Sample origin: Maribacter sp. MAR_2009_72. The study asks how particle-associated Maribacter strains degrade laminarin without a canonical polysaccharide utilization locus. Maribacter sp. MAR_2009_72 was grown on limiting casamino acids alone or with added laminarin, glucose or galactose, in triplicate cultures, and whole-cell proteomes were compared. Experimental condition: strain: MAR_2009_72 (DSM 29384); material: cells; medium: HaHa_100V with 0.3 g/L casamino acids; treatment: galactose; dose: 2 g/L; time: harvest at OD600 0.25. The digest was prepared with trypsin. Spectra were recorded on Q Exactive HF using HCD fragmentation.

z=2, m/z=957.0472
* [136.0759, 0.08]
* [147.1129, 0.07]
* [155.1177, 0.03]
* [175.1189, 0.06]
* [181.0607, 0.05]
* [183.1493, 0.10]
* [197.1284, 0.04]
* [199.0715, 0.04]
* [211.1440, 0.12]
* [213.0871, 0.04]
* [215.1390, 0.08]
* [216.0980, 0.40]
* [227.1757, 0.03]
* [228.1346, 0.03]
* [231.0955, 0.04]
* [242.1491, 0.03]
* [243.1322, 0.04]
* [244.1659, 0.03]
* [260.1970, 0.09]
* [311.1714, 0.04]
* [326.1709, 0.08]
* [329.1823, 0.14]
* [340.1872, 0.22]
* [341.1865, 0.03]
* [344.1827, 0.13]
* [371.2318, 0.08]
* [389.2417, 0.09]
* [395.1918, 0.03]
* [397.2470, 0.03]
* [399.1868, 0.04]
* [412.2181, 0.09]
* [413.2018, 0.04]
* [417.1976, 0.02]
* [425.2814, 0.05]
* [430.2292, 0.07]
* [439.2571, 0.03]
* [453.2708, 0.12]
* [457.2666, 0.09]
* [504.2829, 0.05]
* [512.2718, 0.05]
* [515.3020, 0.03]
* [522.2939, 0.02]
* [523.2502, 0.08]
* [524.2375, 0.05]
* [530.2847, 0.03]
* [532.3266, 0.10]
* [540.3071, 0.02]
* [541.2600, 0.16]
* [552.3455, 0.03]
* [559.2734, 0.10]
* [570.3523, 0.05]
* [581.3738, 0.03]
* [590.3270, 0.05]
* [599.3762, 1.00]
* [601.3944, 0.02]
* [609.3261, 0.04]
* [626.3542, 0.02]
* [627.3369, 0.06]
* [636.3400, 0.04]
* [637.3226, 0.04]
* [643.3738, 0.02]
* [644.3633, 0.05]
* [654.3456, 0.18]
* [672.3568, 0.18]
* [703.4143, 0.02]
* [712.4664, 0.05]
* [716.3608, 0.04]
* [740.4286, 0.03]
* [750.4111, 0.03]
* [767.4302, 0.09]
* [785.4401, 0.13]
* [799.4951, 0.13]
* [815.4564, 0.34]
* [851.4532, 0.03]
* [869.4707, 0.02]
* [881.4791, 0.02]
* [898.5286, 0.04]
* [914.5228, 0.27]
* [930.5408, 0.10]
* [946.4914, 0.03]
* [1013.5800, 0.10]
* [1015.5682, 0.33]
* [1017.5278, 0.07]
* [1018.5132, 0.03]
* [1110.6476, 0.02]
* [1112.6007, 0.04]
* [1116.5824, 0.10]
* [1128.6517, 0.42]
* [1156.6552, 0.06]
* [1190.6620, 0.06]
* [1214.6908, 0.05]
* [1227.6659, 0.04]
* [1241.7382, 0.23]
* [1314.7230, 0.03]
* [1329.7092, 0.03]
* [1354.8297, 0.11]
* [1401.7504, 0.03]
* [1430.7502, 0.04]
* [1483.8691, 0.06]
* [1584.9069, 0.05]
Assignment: SQLTELIITDSIPIEIK
Estimated probability: 99%
Formula: C86H149N19O29
Calculated monoisotopic mass: 1912.0769 Da
Mass error: +1.6 ppm
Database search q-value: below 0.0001
Precursor neutral mass: 1912.080 Da
Order taken from the database: S1-Q2, P13-I14
Interpreted peaks: 147.1129 -> y1, 260.1970 -> y2, 389.2417 -> y3, 599.3762 -> y5, 712.4664 -> y6, 799.4951 -> y7, 914.5228 -> y8, 1015.5682 -> y9, 1128.6517 -> y10, 1241.7382 -> y11, 1354.8297 -> y12, 1483.8691 -> y13, 1584.9069 -> y14, 216.0980 -> b2, 329.1823 -> b3, 430.2292 -> b4, 559.2734 -> b5, 672.3568 -> b6, 785.4401 -> b7, 898.5286 -> b8, 1314.7230 -> b12, 371.2318 -> y3-H2O, 1110.6476 -> y10-H2O, 199.0715 -> b2-NH3, 311.1714 -> b3-H2O, 412.2181 -> b4-H2O, 413.2018 -> b4-NH3, 541.2600 -> b5-H2O, 654.3456 -> b6-H2O, 767.4302 -> b7-H2O, 644.3633 -> a6, 183.1493 -> internal-IP-CO, 197.1284 -> internal-LT-H2O, 211.1440 -> internal-IP, 213.0871 -> internal-TE-H2O, 215.1390 -> internal-LT, 227.1757 -> internal-LI, 231.0955 -> internal-TE, 242.1491 -> internal-QL, 243.1322 -> internal-EL, 326.1709 -> internal-LTE-H2O, 340.1872 -> internal-PIE, 344.1827 -> internal-LTE, 417.1976 -> internal-ITDS, 453.2708 -> internal-IPIE, 457.2666 -> internal-LTEL